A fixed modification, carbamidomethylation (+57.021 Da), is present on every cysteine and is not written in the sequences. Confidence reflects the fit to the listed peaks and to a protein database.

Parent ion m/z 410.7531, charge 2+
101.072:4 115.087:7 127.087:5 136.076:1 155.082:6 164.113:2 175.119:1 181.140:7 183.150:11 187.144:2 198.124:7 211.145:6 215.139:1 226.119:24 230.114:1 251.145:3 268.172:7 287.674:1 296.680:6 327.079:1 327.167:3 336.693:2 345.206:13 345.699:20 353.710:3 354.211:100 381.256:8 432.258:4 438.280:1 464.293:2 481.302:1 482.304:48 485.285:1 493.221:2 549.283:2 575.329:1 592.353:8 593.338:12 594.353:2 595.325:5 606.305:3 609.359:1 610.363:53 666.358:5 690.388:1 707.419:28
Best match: LPQTLSR(+6.02)
Confidence: secure
Mods: a heavy SILAC label on R7
Elemental formula: C29[13C]6H63N11O11
Monoisotopic mass: 819.4910 Da
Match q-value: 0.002
Organism: Homo sapiens
Order not shown by the fragments: none
What each peak is:
181.140	y1
268.172	y2
381.256	y3
482.304	y4
610.363	y5
707.419	y6
354.211	y6²⁺
211.145	b2
164.113	y1-NH3
251.145	y2-NH3
464.293	y4-H2O
592.353	y5-H2O
593.338	y5-NH3
296.680	y5-H2O²⁺
690.388	y6-NH3
345.206	y6-H2O²⁺
345.699	y6-NH3²⁺
183.150	a2
187.144	internal TL-CO
198.124	internal PQ-CO
215.139	internal TL
226.119	internal PQ
230.114	internal QT
327.167	internal PQT
101.072	immonium Q

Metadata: Species: Homo sapiens. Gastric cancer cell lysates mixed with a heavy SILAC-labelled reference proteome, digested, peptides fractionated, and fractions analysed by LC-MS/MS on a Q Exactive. Enzyme: trypsin. Instrument = Q Exactive; fragmentation = HCD.